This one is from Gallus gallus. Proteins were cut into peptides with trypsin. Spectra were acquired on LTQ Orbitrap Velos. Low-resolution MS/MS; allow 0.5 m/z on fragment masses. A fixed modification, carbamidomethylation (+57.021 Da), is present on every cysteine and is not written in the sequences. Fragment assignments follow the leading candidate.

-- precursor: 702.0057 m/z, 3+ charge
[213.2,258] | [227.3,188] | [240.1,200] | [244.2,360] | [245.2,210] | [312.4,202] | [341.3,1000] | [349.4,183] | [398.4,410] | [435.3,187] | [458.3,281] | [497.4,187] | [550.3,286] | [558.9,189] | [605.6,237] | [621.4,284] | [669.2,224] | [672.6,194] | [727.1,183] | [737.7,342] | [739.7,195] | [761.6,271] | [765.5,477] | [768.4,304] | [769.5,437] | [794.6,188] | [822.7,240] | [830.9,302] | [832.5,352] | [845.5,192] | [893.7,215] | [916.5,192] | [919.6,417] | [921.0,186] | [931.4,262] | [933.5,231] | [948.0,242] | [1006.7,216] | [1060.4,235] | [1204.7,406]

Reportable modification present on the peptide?
No modifications to list.

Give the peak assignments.
y6 = 768.4; y4 = 550.3; y5 = 621.4; y7 = 931.4; y8 = 1060.4; b13++ = 669.2; b10 = 916.5; y13++ = 794.6; y3 = 435.3

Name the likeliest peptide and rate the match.
GLGTSTAKEAKEYFADMER (confidence 0.99)

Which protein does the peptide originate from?
DNA topoisomerase 2-beta (TOP2B, O42131), residues 641 to 659.

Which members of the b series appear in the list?
b10 and b13.

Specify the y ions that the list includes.
y3, y4, y5, y6, y7, y8 and y13.